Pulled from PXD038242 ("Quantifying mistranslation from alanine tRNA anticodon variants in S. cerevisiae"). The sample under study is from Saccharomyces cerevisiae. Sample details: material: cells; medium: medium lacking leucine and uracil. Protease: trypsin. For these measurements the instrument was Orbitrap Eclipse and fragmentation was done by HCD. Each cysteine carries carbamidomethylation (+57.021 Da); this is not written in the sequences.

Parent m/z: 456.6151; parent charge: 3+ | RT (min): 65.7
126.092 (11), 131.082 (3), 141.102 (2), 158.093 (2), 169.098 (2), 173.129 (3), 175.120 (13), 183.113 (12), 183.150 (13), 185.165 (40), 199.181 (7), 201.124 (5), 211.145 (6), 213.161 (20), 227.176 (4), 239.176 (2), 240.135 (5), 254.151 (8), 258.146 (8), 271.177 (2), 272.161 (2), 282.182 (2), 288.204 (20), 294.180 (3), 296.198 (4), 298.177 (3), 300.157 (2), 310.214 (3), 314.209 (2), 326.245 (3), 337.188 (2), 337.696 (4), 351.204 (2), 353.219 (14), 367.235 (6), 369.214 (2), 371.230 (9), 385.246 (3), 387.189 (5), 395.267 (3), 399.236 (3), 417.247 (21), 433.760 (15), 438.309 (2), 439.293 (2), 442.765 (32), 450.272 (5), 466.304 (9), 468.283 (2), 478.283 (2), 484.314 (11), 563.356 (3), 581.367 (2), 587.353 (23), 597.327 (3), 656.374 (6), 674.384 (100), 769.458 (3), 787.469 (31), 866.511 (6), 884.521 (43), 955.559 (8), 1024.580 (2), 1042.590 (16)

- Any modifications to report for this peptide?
  Affirmative: acetylation on K9.

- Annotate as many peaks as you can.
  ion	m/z
y1 +R	175.120
y2 +L	288.204
y3 +E	417.247
y4 +K(ac)	587.353
y4^2	294.180
y5 +S	674.384
y5^2	337.696
y6 +L	787.469
y7 +P	884.521
y7^2	442.765
y8 +A	955.559
y8^2	478.283
y9 +S	1042.590
b2 +VL	213.161
b3 +L	326.245
b5 +SA	484.314
b6 +P	581.367
y1-NH3	158.093
y2-NH3	271.177
y3-H2O	399.236
y5-H2O	656.374
y6-H2O	769.458
y7-H2O	866.511
y7-H2O^2	433.760
y9-H2O	1024.580
b4-H2O	395.267
b5-H2O	466.304
b6-H2O	563.356
a2	185.165
internal AP-CO	141.102
internal AP	169.098
internal LS-CO	173.129
internal LS-H2O	183.113
internal PL-CO	183.150
internal LL-CO	199.181
internal LS	201.124
internal PL	211.145
internal LL	227.176
internal SK(ac)-H2O	240.135
internal LSA-H2O	254.151
internal SK(ac)	258.146
internal LSA	272.161
internal APL	282.182
internal LLS-H2O	296.198
internal PLS	298.177
internal K(ac)E	300.157
internal LLS	314.209
internal LSK(ac)-H2O	353.219
internal LSAP	369.214
internal LSK(ac)	371.230
internal LLSA	385.246
internal SK(ac)E	387.189
internal PLSK(ac)	468.283
internal PLSK(ac)E	597.327
immonium K(ac)-NH3	126.092

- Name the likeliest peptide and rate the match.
  VLLSAPLSK(ac)ELR
Probability: 0.99
Could also be: -

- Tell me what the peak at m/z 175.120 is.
  It is y1 at m/z 175.120: the last residue (R), charge 1+.

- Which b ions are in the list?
  b2, b3, b5 and b6.

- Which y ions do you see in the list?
  y1, y2, y3, y4, y5, y6, y7, y8 and y9.

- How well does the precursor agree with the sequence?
  Against the calculated m/z of 456.6134, the error is +3.7 ppm.